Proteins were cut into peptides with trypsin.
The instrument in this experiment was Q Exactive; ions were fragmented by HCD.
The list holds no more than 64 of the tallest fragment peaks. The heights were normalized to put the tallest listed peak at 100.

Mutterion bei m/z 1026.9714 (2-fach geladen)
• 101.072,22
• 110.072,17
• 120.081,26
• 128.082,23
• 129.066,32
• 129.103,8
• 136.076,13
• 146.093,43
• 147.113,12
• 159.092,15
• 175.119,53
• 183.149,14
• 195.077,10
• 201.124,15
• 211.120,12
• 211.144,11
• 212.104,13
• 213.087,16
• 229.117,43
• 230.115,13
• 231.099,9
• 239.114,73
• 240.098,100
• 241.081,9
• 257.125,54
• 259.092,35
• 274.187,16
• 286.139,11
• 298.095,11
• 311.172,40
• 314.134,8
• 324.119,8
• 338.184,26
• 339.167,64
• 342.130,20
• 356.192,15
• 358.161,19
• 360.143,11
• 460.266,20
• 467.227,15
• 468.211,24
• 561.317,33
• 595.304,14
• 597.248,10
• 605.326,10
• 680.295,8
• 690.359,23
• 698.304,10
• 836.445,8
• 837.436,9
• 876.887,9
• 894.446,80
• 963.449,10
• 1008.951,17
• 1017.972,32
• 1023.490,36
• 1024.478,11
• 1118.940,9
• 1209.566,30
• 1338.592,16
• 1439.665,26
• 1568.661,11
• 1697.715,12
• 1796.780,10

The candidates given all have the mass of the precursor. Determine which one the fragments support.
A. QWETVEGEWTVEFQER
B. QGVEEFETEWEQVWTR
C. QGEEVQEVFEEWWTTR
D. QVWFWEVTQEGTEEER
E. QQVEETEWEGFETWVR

Answer: E

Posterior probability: 99%
Peak assignments:
| m/z | ion |
|---|---|
| 101.072 | a1 |
| 120.081 | immonium F |
| 159.092 | immonium W |
| 175.119 | y1 |
| 201.124 | int VE-CO |
| 213.087 | int ET-H2O |
| 229.117 | int VE |
| 231.099 | int ET |
| 239.114 | b2-H2O |
| 240.098 | b2-NH3 |
| 241.081 | int EE-H2O |
| 257.125 | b2 |
| 259.092 | int EE |
| 274.187 | y2 |
| 338.184 | b3-H2O |
| 339.167 | b3-NH3 |
| 342.130 | int EET-H2O |
| 356.192 | b3 |
| 358.161 | int VEE |
| 360.143 | int EET |
| 460.266 | y3 |
| 467.227 | b4-H2O |
| 468.211 | b4-NH3 |
| 561.317 | y4 |
| 597.248 | b5-NH3 |
| 690.359 | y5 |
| 698.304 | b6-NH3 |
| 837.436 | y6 |
| 894.446 | y7 |
| 1017.972 | parent-H2O²⁺ |
| 1023.490 | y8 |
| 1209.566 | y9 |
| 1439.665 | y11 |